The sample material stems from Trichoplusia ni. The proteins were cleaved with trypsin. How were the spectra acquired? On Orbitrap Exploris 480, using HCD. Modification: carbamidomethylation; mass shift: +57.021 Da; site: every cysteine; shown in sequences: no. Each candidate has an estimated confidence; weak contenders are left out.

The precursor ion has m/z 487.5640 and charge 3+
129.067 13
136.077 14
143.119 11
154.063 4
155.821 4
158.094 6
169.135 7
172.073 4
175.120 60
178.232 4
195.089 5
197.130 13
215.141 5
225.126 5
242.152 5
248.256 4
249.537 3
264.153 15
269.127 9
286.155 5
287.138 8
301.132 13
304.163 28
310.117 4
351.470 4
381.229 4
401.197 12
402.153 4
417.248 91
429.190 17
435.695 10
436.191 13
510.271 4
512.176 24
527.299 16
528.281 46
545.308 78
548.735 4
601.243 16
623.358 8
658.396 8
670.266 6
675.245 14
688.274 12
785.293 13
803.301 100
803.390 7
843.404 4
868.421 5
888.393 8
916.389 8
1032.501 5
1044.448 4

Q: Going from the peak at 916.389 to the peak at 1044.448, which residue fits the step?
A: The spacing of 128.059 matches glutamine (Q), whose residue mass is 128.059.

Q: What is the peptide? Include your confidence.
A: GAYHGDSDLQLER [secure, 99%]

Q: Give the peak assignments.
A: 175.120: y(1); 304.163: y(2); 417.248: y(3); 545.308: y(4); 658.396: y(5); 1032.501: y(9); 129.067: b(2); 429.190: b(4); 601.243: b(6); 688.274: b(7); 803.301: b(8); 402.153: b(8)²⁺; 916.389: b(9); 1044.448: b(10); 158.094: y(1)-NH3; 286.155: y(2)-H2O; 287.138: y(2)-NH3; 527.299: y(4)-H2O; 528.281: y(4)-NH3; 264.153: y(4)-H2O²⁺; 670.266: b(7)-H2O; 785.293: b(8)-H2O; 401.197: a(4); 888.393: a(9); 195.089: int HG; 242.152: int LQ; 301.132: int YH; 310.117: int HGD; 136.077: Imm-Y

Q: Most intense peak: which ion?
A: For m/z 803.301, the assignment is b(8): the first 8 residues (GAYHGDSD), charge 1+.